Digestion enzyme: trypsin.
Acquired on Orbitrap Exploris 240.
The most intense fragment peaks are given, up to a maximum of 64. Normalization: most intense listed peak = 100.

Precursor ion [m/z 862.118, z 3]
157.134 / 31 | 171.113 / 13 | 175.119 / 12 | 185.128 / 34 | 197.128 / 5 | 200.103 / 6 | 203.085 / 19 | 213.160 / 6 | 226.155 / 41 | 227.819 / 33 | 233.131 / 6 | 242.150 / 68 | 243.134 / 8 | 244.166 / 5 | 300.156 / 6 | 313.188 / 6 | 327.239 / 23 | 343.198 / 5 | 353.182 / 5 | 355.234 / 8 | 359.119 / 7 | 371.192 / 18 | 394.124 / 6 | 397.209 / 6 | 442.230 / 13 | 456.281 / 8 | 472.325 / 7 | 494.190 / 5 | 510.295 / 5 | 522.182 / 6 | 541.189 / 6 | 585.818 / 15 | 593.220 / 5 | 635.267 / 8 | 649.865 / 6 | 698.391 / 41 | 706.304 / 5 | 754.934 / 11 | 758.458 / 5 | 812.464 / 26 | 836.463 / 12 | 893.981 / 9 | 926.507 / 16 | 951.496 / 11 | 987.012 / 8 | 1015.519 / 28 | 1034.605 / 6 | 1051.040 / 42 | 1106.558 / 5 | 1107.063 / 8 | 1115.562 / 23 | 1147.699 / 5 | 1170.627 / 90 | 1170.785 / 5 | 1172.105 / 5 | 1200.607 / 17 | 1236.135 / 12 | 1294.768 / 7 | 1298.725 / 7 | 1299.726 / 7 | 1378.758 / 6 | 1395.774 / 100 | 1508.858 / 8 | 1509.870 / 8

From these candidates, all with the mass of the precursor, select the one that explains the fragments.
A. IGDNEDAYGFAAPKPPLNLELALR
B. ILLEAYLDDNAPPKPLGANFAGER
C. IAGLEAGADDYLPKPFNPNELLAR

The answer is C. b and y ion matches: 4 for A, 2 for B and 25 for C.

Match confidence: 99%
Assigned peaks: 175.119 (y1), 472.325 (y4), 812.464 (y7), 926.507 (y8), 1170.627 (y10), 585.818 (y10^2), 1298.725 (y11), 649.865 (y11^2), 1395.774 (y12), 698.391 (y12^2), 1508.858 (y13), 754.934 (y13^2), 836.463 (y14^2), 893.981 (y15^2), 951.496 (y16^2), 987.012 (y17^2), 1015.519 (y18^2), 1051.040 (y19^2), 1115.562 (y20^2), 1172.105 (y21^2), 1200.607 (y22^2), 1236.135 (y23^2), 185.128 (b2), 242.150 (b3), 355.234 (b4), 1378.758 (y12-NH3), 1106.558 (y20-H2O^2), 157.134 (a2), 327.239 (a4), 171.113 (internal GL), 200.103 (internal AGA), 226.155 (internal PK), 243.134 (internal LE), 300.156 (internal GLE), 359.119 (internal GADD), 371.192 (internal AGLE), 394.124 (internal DDY), 1107.063 (y20-H2O^2 M+1), 1299.726 (y11 M+1), 1509.870 (y13 M+1)